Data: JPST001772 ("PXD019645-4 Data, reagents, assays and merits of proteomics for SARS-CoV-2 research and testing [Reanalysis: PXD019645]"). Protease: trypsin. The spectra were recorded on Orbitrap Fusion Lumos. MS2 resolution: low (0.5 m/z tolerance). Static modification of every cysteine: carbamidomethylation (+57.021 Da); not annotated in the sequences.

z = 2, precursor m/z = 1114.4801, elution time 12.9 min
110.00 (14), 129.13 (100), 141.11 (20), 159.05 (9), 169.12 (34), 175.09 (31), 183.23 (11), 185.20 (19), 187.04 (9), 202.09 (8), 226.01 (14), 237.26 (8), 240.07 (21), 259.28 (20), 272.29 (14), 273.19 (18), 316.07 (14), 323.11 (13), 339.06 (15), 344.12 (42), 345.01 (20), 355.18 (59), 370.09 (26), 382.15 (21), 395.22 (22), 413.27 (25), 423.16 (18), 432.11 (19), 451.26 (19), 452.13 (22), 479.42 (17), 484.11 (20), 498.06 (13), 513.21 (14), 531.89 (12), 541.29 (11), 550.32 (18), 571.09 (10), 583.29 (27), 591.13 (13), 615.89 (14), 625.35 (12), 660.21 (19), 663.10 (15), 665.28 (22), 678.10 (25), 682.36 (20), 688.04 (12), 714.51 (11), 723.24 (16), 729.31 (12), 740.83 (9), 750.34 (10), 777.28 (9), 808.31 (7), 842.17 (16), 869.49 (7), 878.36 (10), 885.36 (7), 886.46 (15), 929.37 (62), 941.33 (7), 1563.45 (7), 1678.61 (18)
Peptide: [Gln->pyro-Glu]-QAKPAADEGFWDCSVCTFR, probability 0.99
Chemical formula: C97H138N26O31S2
Calculated monoisotopic mass: 2226.9463 Da
Bond coverage: 8 of 18
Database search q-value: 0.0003
Ions assigned: 929.37 (y7); 175.09 (y1); 583.29 (y4); 665.28 (b7); 682.36 (y5); 451.26 (a5); 550.32 (b6); 1678.61 (y13); 423.16 (y3); 615.89 (y9++); 159.05 (imm W); 777.28 (b8-NH3); 1563.45 (y12)